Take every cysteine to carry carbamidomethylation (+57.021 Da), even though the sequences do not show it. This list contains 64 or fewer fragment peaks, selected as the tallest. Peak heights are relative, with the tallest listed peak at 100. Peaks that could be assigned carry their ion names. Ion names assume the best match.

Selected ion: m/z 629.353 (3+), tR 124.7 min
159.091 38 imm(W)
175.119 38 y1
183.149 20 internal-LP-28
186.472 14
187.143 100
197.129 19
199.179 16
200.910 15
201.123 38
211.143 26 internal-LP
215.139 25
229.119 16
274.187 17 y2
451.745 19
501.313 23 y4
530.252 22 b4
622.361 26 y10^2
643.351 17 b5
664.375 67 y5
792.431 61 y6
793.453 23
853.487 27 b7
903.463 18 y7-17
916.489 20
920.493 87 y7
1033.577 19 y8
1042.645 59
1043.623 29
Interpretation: WTELLPLIQQYQVVR
Match confidence: confident
Not ruled out: none in contention
Modifications: none
Elemental formula: C89H140N22O23
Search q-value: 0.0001
Source protein: Ribonuclease inhibitor (Rnh1, A0A061IDQ0)
Protein's organism: Cricetulus griseus
Order taken from the database: W1-L4, P6-L7, Q12-V13

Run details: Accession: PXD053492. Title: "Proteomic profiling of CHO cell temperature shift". Sampled organism(s): Cricetulus griseus. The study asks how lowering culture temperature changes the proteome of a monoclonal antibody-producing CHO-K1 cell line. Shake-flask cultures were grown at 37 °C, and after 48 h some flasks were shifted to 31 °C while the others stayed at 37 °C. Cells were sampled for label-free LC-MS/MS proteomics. The sample: strain: CHO-K1 (monoclonal antibody producing); material: cells; medium: SFM-II; treatment: temperature shift to 31 °C. The protease used was trypsin. MS2 spectra: HCD, acquired on Orbitrap Eclipse.